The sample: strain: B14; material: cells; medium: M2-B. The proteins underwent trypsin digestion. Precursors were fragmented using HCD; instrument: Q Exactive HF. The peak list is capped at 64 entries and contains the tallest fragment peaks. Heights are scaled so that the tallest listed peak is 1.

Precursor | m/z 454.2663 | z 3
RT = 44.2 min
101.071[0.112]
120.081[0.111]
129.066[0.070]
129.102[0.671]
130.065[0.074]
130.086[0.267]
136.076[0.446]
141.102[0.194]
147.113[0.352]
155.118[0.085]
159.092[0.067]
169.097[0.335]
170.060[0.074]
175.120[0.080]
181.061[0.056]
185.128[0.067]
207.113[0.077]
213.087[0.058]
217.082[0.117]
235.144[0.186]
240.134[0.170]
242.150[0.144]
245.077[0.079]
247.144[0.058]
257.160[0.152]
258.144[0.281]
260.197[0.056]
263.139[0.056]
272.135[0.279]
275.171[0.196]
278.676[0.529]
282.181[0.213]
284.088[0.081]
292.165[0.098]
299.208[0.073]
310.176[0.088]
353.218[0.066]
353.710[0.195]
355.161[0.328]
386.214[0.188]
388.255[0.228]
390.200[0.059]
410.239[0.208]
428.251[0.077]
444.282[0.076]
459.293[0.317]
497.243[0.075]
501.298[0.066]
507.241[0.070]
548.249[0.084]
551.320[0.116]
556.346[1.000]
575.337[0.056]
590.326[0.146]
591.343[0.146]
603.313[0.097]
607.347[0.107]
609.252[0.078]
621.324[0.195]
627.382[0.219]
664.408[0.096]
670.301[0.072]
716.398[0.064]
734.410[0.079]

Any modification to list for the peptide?
None.

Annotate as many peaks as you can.
147.113 = y1 +K | 275.171 = y2 +Q | 388.255 = y3 +L | 459.293 = y4 +A | 556.346 = y5 +P | 278.676 = y5^2 | 627.382 = y6 +A | 263.139 = b2 +VY | 621.324 = b5 +KET | 734.410 = b6 +I | 129.102 = y1-H2O | 130.086 = y1-NH3 | 257.160 = y2-H2O | 258.144 = y2-NH3 | 603.313 = b5-H2O | 716.398 = b6-H2O | 235.144 = a2 | 141.102 = internal AP-CO | 169.097 = internal AP | 185.128 = internal IA | 240.134 = internal APA | 242.150 = internal LQ | 282.181 = internal IAP | 292.165 = internal YK | 353.218 = internal IAPA | 410.239 = internal PALQ | 101.071 = imm(Q) | 136.076 = imm(Y)

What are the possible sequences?
VYKETIAPALQK, confident, 99%

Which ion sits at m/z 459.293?
What appears at m/z 459.293 is y4, namely the last 4 residues (ALQK), charge 1+.